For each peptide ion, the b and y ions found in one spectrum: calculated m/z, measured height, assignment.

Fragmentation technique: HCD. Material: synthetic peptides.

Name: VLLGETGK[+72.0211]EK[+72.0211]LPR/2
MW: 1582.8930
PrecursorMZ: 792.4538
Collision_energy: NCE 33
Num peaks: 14
175.119 90 y1
213.160 100 b2
272.172 78 y2
326.244 6 b3
383.265 5 b4
385.256 32 y3
500.271 4 b9++
585.372 15 y4
714.414 18 y5
914.531 5 y6
971.552 17 y7
1072.600 13 y8
1201.642 4 y9
1258.664 9 y10

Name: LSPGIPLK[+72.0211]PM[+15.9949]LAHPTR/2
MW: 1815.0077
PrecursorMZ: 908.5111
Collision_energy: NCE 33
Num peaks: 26
175.119 15 y1
201.123 6 b2
276.167 2 y2
298.176 2 b3
355.198 36 b4
373.219 29 y3
468.282 14 b5
469.747 5 y8++
510.278 13 y4
565.334 5 b6
569.805 9 y9++
581.315 7 y5
626.348 2 y10++
674.874 51 y11++
678.419 12 b7
694.399 4 y6
731.416 2 y12++
770.931 2 b14++
808.453 10 y14++
841.435 2 y7
938.488 82 y8
1138.604 11 y9
1251.688 5 y10
1348.741 100 y11
1461.825 2 y12
1518.846 3 y13

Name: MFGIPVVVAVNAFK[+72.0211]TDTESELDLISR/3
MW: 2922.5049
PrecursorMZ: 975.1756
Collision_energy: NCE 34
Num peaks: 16
175.119 78 y1
262.151 41 y2
279.116 72 b2
336.138 100 b3
375.235 21 y3
449.222 18 b4
488.319 47 y4
603.346 19 y5
716.430 29 y6
845.473 13 y7
932.505 57 y8
1061.547 41 y9
1162.595 34 y10
1277.622 45 y11
1378.670 73 y12
1578.786 34 y13

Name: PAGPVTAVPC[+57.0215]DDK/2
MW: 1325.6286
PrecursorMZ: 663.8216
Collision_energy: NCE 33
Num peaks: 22
147.113 7 y1
169.097 14 b2
226.119 23 b3
262.140 7 y2
323.171 3 b4
377.167 5 y3
422.240 8 b5
453.205 5 y8++
523.287 4 b6
537.197 3 y4
551.266 3 y10++
579.777 1 y11++
594.325 9 b7
634.250 100 y5
693.393 6 b8
733.319 15 y6
804.356 14 y7
905.403 31 y8
1004.472 7 y9
1101.525 6 y10
1158.546 13 y11
1229.583 6 y12

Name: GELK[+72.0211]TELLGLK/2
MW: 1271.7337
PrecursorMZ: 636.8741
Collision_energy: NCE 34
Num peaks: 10
147.113 88 y1
187.071 33 b2
260.197 35 y2
300.155 25 b3
317.218 40 y3
430.302 17 y4
672.429 17 y6
773.477 100 y7
973.593 58 y8
1086.677 22 y9

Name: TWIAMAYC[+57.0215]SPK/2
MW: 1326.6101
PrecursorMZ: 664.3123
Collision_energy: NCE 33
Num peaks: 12
147.113 12 y1
244.166 19 y2
288.134 100 b2
331.198 19 y3
401.218 11 b3
472.255 4 b4
491.228 14 y4
654.292 19 y5
725.329 27 y6
856.369 30 y7
927.406 71 y8
1040.490 61 y9

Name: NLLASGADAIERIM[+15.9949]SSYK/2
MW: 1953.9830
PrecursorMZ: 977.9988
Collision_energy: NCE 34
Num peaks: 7
147.113 6 y1
228.134 3 b2
744.360 10 y6
1029.503 100 y8
1142.587 58 y9
1213.625 43 y10
1328.651 86 y11

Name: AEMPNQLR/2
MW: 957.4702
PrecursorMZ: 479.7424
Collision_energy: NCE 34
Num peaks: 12
175.119 14 y1
201.087 39 b2
288.203 3 y2
314.182 22 y5++
379.703 2 y6++
416.262 4 y3
530.305 16 y4
543.223 1 b5
627.357 100 y5
758.398 26 y6
784.366 2 b7
887.440 1 y7

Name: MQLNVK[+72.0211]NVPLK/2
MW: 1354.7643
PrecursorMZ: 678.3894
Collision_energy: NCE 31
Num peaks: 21
147.113 43 y1
260.106 100 b2
260.197 7 y2
357.250 84 y3
373.190 13 b3
435.276 5 y7++
450.734 1 b7++
456.318 14 y4
487.233 3 b4
492.298 1 y8++
548.840 25 y9++
570.361 20 y5
586.302 5 b5
612.869 1 y10++
770.477 29 y6
786.418 2 b6
869.545 13 y7
983.588 54 y8
999.529 2 b8
1096.672 50 y9
1224.731 2 y10

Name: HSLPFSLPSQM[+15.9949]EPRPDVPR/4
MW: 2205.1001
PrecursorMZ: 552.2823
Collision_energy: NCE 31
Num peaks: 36
186.124 1 y3++
218.121 7 b4++
225.098 12 b2
247.145 2 y6+++
272.172 16 y2
292.164 1 y5++
335.171 5 b6++
338.182 26 b3
371.240 28 y3
391.713 1 b7++
418.741 20 y7++
435.235 3 b4
475.570 38 y12+++
483.262 3 y8++
483.756 1 b9++
486.267 3 y4
513.265 1 y13+++
547.785 2 b10++
556.779 4 y9++
582.303 11 b5
583.320 13 y5
591.298 1 y15+++
620.809 2 y10++
621.303 3 b11++
664.325 13 y11++
669.336 18 b6
690.354 1 y18+++
712.851 100 y12++
769.393 5 y13++
782.420 3 b7
812.909 2 y14++
836.474 2 y7
879.472 1 b8
886.443 1 y15++
918.441 1 b16++
966.504 1 b9

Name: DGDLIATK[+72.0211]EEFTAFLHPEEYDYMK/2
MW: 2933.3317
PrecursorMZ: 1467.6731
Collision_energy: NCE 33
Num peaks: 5
288.083 100 b3
401.167 58 b4
441.217 28 y3
1074.445 62 y8
1211.504 29 y9

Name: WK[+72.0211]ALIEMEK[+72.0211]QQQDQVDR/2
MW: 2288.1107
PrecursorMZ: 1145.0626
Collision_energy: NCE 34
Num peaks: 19
175.119 37 y1
290.146 14 y2
387.203 69 b2
389.214 10 y3
458.240 100 b3
517.273 42 y4
571.324 21 b4
632.300 15 y5
684.408 4 b5
760.358 14 y6
888.417 19 y7
1016.476 20 y8
1216.592 35 y9
1345.634 20 y10
1476.675 32 y11
1605.717 60 y12
1718.801 29 y13
1831.885 9 y14
1902.923 22 y15